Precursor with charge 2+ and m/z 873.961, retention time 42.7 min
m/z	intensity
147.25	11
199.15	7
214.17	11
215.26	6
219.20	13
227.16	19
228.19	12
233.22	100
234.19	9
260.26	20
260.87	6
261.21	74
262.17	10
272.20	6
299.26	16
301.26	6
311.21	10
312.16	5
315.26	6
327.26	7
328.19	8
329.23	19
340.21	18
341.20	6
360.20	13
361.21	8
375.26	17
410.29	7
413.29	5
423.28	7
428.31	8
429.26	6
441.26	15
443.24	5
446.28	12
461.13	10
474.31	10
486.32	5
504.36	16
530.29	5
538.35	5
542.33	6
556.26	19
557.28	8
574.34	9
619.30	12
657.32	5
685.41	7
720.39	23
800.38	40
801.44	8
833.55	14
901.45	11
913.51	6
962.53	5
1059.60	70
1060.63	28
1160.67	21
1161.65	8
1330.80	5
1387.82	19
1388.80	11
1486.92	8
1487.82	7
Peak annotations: 147.25 y1; 260.26 y2; 375.26 y3; 504.36 y4; 619.30 y5; 720.39 y6; 833.55 y7; 962.53 y8; 1059.60 y9; 530.29 y9^2+; 1160.67 y10; 1330.80 y12; 1387.82 y13; 1486.92 y14; 261.21 b2; 360.20 b3; 474.31 b5; 1487.82 b14; 486.32 y4-18; 685.41 y13-18^2+; 233.22 a2; 446.28 a5; 1060.63 y9 13C; 1161.65 y10 13C; 1388.80 y13 13C
Candidates:
- IFVGGLTPEITDEDIK (0.99)
Molecular formula: C79H127N17O27
Explained intensity: 57%
Bonds covered: 14 of 15
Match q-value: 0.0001
Protein: RNA-binding protein squid (725626, A0A7M7GWU1)
Species: Apis mellifera
Residues the ladder does not order: I1-F2

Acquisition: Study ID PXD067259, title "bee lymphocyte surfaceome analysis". The sample is from Apis mellifera. Sample conditions: material: hemocytes; extract: cell-surface tryptic shaving peptides. Protease used: trypsin. Spectra were acquired by HCD fragmentation; the instrument was Orbitrap Exploris 240. The fragment scans are low resolution (about ±0.5 m/z).